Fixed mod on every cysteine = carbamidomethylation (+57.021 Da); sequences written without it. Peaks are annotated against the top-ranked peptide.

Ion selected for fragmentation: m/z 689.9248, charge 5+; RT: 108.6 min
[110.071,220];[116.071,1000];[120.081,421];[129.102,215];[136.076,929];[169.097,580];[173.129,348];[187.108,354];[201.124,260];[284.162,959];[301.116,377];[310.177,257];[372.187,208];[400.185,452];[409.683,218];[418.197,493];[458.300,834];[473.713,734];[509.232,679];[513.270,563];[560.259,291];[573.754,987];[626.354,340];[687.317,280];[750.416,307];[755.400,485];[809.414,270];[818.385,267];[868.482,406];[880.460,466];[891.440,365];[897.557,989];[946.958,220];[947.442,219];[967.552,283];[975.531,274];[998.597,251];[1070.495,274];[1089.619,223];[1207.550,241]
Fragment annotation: y2 +YK = 310.177 | y9 = 1070.495 | y10 +H = 1207.550 | y15++ = 891.440 | b5 = 560.259 | b9++ = 409.683 | b10++ +Q = 473.713 | b11++ +A = 509.232 | b12++ +E = 573.754 | b14++ +IN = 687.317 | y1-H2O = 129.102 | y16-NH3++ = 946.958 | immonium H = 110.071 | immonium F = 120.081 | immonium Y = 136.076
Possible sequences:
* GHHEVGSGGQAEINYQFNSLLHAADDM(+15.99)QLYK: 90%
Modifications: oxidation on M27
Calculated monoisotopic mass: 3444.5793 Da
Mass error: +2.4 ppm
Matched intensity: 36%
Cleavages seen: 10 of 30
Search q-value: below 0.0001
Source protein: Glutamine synthetase (glnA1, P9WN39)
Organism: Mycobacterium tuberculosis
Observed mass: 3444.588 Da
Order not shown by the fragments: G1-V5, G6-G9, I13-N14, Y15-Q16, F17-L21, A23-L29, Y30-K31

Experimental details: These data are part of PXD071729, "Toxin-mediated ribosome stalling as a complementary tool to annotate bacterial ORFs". Sample organism: Mycobacterium tuberculosis H37Rv. The digestion used trypsin. The instrument in this experiment was Orbitrap Eclipse.